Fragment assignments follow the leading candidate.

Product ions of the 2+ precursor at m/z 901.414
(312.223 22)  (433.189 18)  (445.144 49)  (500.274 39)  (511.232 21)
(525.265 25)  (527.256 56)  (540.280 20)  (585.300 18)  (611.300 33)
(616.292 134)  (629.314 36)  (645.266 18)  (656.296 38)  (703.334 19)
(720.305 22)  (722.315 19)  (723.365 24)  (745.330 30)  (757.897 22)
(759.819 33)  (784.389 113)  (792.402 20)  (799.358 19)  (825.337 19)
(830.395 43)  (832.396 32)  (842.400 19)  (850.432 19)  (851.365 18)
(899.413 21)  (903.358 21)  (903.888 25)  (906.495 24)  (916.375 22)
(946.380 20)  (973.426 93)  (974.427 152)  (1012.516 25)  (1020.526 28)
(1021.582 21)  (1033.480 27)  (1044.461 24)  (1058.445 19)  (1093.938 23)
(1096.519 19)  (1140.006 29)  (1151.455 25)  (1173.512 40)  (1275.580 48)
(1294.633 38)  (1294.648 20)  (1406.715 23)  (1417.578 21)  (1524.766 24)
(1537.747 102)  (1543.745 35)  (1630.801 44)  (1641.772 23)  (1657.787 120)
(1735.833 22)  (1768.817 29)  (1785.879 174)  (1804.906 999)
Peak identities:
* 616.292 = y5
* 745.330 = y6
* 973.426 = y8
* 1044.461 = y9
* 1173.512 = y10
* 1417.578 = y12
* 500.274 = b5
* 629.314 = b6
* 611.300 = b6-18
Putative peptide: VTLADEEAPMEPENEK
How sure: 90%
Modified residues: none
Molecular formula: C75H120N18O31S
Monoisotopic mass: 1800.8088 Da
Bonds covered: 7 of 15
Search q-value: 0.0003
Neutral mass: 1800.813 Da

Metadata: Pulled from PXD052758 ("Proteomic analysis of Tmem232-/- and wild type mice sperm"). Organism(s): Mus musculus. Sample details: material: sperm from caudal epididymis; time: 8 weeks old; multiplexed genotypes: Tmem232 knockout and wild type. The proteins were cleaved with trypsin. Instrument for these spectra: timsTOF Pro. Fragment peaks have been charge-reduced to 1+ wherever their charge could be determined.